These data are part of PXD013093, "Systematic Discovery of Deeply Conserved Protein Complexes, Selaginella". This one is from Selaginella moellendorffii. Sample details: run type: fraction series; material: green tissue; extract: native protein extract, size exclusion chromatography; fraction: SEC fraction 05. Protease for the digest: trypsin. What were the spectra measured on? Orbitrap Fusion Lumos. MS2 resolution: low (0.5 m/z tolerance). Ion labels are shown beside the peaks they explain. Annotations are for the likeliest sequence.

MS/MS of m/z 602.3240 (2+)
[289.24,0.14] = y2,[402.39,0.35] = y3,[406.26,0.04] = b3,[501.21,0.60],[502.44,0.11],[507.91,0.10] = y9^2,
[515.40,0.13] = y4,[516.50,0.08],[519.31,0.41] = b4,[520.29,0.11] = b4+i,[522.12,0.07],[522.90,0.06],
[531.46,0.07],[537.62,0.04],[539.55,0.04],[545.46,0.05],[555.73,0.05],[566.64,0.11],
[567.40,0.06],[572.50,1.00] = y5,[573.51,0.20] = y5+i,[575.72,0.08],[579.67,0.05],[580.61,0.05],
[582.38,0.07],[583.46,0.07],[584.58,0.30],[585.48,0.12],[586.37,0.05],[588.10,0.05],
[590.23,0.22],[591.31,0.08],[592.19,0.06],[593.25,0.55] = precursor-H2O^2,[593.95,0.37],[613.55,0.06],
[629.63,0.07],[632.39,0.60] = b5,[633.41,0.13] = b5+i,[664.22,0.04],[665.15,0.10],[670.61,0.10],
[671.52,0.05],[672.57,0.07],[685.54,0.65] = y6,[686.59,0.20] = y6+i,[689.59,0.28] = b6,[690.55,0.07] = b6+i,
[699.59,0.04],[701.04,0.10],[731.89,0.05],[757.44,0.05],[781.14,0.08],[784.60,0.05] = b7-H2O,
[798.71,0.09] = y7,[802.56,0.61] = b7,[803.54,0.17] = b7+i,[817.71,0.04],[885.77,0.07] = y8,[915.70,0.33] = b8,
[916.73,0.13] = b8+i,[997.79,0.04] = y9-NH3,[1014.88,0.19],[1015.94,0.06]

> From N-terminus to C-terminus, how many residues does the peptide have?
The peptide is 10 residues long.

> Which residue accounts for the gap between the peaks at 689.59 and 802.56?
They sit 112.97 apart, and that matches leucine or isoleucine (L/I) (residue mass 113.08).

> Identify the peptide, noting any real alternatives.
(ac)-M(ox)ESLIGLINR [almost certain]

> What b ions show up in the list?
b3, b4, b5, b6, b7 and b8.